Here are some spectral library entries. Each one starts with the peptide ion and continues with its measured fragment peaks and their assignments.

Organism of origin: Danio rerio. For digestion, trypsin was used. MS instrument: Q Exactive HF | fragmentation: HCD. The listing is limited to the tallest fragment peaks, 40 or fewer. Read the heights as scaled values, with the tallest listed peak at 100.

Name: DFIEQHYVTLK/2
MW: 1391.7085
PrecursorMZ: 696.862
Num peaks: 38
147.113 28 y1
187.144 46
195.148 32
215.139 44
217.081 37
229.117 21
235.107 61 a2
241.154 50
243.134 18
244.092 100
250.120 15
260.196 14 y2
263.102 60 b2
303.988 97
339.200 18
341.108 32
352.189 21
358.136 55
361.243 22 y3
370.201 19
623.375 20 y5
639.334 22
690.530 34
715.430 18
760.439 20 y6
774.418 21
774.917 71
793.402 18
843.402 20
888.484 39 y7
972.461 20
1017.529 49 y8
1032.488 21 b8
1058.629 18
1072.577 18
1108.621 19
1130.635 22 y9
1308.694 26
How sure: 0.99

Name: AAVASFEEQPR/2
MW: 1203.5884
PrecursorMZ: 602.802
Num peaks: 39
143.081 23 b2
143.118 13 internal AV-28
145.456 10
147.113 15
171.113 11 internal AV
175.118 44 y1
197.128 14
213.031 34
217.452 33
217.479 62
242.151 57 b3
249.122 27 internal FE-28
249.158 32
260.197 11
272.170 23 y2
277.116 20 internal FE
303.999 22
313.186 23 b4
358.183 25
401.175 12
401.277 11
464.909 14
529.271 24 y4
593.780 40
641.386 13
658.304 32 y5
673.853 34
698.314 13
715.354 42
766.883 11
788.361 10 y6-17
803.405 11
805.376 42 b8
892.416 100 y7
893.406 30
897.936 10
963.456 89 y8
964.438 37
1029.488 23
How sure: 0.99

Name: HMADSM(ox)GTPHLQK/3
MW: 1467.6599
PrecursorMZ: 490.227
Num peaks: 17
147.113 13 y1
193.110 10
215.952 100
235.119 12
269.107 13 b2
275.172 8 y2
303.984 30
304.117 9
336.119 10 b6-18^2+
369.147 8
388.253 9 y3
419.995 9
542.203 10 b5
622.364 29 y5
631.122 9
746.265 8 b7
753.555 8
How sure: 0.99

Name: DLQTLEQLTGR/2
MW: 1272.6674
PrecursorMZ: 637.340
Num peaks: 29
175.119 13 y1
201.123 100 a2
229.119 28 b2
232.138 21 y2
253.166 20
303.963 25
304.005 41
333.190 34 y3
357.178 24 b3
400.051 15
440.218 17 b4-18
446.271 17 y4
505.271 15
514.281 32 y9-18^2+
514.783 34 y9-18^2+ isotope
553.297 14 b5-18
574.330 38 y5
594.922 29
600.877 88
602.856 31
619.319 36
685.359 16 y6-18
691.702 24
703.376 97 y6
704.850 15
816.457 42 y7
917.504 85 y8
1034.080 14
1045.565 25 y9
How sure: 0.99